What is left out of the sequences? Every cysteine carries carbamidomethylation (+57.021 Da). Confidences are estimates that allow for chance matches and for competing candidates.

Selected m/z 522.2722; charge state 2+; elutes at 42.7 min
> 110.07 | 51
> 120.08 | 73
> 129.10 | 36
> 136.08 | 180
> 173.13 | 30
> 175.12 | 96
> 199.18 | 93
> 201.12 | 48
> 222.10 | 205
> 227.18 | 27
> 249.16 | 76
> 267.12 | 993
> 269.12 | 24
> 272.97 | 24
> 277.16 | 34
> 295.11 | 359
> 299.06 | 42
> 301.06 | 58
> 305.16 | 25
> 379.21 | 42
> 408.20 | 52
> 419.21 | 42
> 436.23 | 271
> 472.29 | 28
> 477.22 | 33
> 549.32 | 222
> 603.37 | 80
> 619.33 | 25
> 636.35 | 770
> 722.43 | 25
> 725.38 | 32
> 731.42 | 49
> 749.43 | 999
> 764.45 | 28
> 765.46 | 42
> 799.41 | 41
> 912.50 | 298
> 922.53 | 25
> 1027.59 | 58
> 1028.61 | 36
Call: MYLSLGGFR 99%
Molecular formula: C48H74N12O12S
Calculated monoisotopic mass: 1042.5270 Da
Species: Homo sapiens
Neutral mass: 1042.530 Da
Order taken from the database: G7-F8
Peak labels:
749.43 → y7
267.12 → a2
636.35 → y6
295.11 → b2
912.50 → y8
436.23 → y4
549.32 → y5
136.08 → immonium Y
175.12 → y1
249.16 → int. YL-CO
120.08 → immonium F
408.20 → b3
731.42 → y7-H2O
201.12 → int. LS
379.21 → y3
419.21 → y4-NH3
277.16 → int. YL
477.22 → b4-H2O
173.13 → int. LS-CO
305.16 → y2-NH3

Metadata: Taxonomy: Homo sapiens. Which fragmentation method? HCD.